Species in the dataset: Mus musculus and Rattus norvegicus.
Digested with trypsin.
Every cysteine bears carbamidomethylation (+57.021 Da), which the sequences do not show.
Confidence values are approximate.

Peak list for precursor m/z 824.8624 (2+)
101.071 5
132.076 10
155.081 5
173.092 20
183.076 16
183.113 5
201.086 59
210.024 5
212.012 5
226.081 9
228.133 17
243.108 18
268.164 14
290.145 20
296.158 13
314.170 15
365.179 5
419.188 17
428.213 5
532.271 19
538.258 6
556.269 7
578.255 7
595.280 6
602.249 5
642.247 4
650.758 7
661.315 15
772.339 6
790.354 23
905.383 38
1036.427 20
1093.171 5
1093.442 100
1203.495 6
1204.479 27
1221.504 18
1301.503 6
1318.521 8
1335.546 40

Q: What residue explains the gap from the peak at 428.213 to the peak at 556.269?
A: Observed 128.056, residue mass 128.059, matched to glutamine (Q).

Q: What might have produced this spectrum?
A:
1. EAINQGMDEELERD | confident, 99%

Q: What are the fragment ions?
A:
* 101.071 = immonium Q
* 173.092 = a(2)
* 183.076 = b(2)-H2O
* 201.086 = b(2)
* 228.133 = int(IN)
* 243.108 = int(NQ)
* 290.145 = y(2)
* 296.158 = b(3)-H2O
* 314.170 = b(3)
* 419.188 = y(3)
* 428.213 = b(4)
* 532.271 = y(4)
* 538.258 = b(5)-H2O
* 556.269 = b(5)
* 595.280 = b(6)-H2O
* 602.249 = y(10)-H2O++
* 661.315 = y(5)
* 772.339 = y(6)-H2O
* 790.354 = y(6)
* 905.383 = y(7)
* 1036.427 = y(8)
* 1093.442 = y(9)
* 1203.495 = y(10)-H2O
* 1204.479 = y(10)-NH3
* 1221.504 = y(10)
* 1318.521 = y(11)-NH3
* 1335.546 = y(11)

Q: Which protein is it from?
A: Pyruvate dehydrogenase E1 component subunit beta, mitochondrial (Pdhb, Q9D051, Mus musculus), residues 37 to 50; number of other genes with the same peptide: 1.